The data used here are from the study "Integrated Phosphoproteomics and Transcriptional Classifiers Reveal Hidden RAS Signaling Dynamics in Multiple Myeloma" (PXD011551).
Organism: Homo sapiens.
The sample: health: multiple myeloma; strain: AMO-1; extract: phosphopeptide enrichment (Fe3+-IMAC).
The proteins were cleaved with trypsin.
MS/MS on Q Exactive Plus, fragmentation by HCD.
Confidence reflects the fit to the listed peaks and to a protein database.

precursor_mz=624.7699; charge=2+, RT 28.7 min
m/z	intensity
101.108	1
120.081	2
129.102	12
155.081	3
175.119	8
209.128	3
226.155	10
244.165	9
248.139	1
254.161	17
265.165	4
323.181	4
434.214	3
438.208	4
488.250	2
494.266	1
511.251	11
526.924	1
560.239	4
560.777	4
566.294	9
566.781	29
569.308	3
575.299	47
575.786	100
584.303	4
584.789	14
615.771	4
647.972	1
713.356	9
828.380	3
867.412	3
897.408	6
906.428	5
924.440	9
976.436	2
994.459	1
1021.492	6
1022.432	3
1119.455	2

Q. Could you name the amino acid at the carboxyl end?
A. That is arginine (R).

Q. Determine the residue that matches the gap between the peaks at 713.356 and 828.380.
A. Peak-to-peak difference 115.024; matches aspartate (D), residue mass 115.027.

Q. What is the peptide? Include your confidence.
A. RPS(+79.97)DSGPPAER (very strong)

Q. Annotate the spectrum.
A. {"155.081": "GP internal", "175.119": "y1", "254.161": "b2", "323.181": "b3-98", "438.208": "b4-98", "569.308": "y5", "575.786": "prec-98^2", "615.771": "prec-18^2", "713.356": "y7", "828.380": "y8", "897.408": "y9-98", "994.459": "y10-98"}